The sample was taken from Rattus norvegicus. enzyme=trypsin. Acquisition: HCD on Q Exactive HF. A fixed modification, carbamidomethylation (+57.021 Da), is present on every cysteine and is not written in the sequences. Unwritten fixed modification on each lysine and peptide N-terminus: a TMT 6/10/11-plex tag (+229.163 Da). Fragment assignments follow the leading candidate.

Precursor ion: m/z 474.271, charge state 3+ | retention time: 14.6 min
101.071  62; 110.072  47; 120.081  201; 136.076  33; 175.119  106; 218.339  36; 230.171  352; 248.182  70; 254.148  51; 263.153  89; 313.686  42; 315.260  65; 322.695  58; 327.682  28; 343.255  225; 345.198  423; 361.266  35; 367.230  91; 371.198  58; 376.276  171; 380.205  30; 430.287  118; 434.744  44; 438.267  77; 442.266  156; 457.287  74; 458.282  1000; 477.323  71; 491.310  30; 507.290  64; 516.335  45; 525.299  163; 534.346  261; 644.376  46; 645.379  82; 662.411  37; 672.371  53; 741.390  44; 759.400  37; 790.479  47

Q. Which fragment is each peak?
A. 101.071 immonium Q | 110.072 immonium H | 120.081 immonium F | 230.171 whole tag | 254.148 b3-H2O++ | 263.153 b3++ | 327.682 b4-H2O++ | 367.230 b1 | 371.198 b5-H2O++ | 376.276 y1 | 380.205 b5++ | 438.267 b2 | 477.323 y2 | 507.290 b3-H2O | 516.335 y3-H2O | 525.299 b3 | 534.346 y3 | 644.376 a4 | 645.379 y4-NH3 | 662.411 y4 | 672.371 b4 | 741.390 b5-H2O | 759.400 b5

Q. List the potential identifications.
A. HASFSQGTK
Probability correct: 99%
Not ruled out: none close